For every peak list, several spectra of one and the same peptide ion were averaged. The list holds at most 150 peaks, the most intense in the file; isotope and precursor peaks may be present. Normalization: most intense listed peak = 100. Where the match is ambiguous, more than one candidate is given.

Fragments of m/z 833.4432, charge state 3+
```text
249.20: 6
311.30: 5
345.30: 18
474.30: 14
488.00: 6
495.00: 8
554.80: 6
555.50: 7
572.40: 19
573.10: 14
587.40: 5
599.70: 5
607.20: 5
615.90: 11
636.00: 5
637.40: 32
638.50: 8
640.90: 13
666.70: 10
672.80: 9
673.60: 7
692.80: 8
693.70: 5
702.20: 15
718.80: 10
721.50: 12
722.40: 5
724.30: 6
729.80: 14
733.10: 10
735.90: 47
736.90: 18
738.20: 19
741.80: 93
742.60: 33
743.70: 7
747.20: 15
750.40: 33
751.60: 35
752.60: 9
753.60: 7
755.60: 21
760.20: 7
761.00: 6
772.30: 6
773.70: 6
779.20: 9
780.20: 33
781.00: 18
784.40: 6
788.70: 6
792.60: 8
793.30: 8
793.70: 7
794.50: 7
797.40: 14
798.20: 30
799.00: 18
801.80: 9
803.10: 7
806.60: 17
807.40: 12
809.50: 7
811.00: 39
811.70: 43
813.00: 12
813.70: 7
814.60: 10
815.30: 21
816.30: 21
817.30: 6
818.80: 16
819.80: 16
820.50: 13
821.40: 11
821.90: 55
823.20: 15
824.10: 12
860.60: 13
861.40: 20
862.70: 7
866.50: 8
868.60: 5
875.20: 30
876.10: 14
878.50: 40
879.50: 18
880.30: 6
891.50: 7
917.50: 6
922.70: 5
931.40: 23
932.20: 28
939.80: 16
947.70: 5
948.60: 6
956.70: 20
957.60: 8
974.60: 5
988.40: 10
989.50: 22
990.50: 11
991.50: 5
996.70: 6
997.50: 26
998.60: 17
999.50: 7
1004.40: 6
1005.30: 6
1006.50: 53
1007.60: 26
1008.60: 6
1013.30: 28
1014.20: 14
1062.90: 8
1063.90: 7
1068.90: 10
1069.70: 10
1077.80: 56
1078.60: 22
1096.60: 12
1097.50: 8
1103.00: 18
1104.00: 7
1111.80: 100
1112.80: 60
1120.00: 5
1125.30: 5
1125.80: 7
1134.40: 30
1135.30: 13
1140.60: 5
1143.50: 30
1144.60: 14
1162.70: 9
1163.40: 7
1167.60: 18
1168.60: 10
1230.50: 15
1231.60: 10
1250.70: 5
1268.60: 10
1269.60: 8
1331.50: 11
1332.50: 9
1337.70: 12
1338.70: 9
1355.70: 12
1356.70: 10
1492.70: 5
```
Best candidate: YLPGRPIAEVATSHQQLYEIGR
Probability: 99%
Alternatives: nothing close
Formula: C112H176N32O33
Share of listed intensity explained: 46%
Order taken from the database: Y1-L2, P3-R5, P6-I7
Interpreted peaks: a2 = 249.20; y3 = 345.30; y4 = 474.30; y9^2 = 572.40; b5 = 587.40; y5 = 637.40; y5+i = 638.50; y20^3 = 741.80; b14^2 = 747.20; y6 = 750.40; y13^2 = 751.60; b7 = 797.40; b15^2 = 811.00; y7-NH3 = 861.40; b8 = 868.60; b16^2 = 875.20; y7 = 878.50; y7+i = 879.50; b17^2 = 931.40; y17^2 = 956.70; y8-NH3 = 989.50; y8-NH3+i = 990.50; b9 = 997.50; b9+i = 998.60; y8 = 1006.50; y8+i = 1007.60; b18^2 = 1013.30; b19^2 = 1077.80; b10 = 1096.60; b10+i = 1097.50; y20^2 = 1111.80; b20^2 = 1134.40; y9 = 1143.50; y9+i = 1144.60; b21^2 = 1162.70; b11 = 1167.60; b11+i = 1168.60; y10 = 1230.50; y10+i = 1231.60; b12-H2O = 1250.70; b12 = 1268.60; b12+i = 1269.60; b13-H2O = 1337.70; b13-H2O+i = 1338.70; b13 = 1355.70; b13+i = 1356.70; b14 = 1492.70

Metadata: Species sampled: Rattus norvegicus. The spectra were recorded with CID fragmentation. Expect fragment mass errors of up to 0.5 m/z.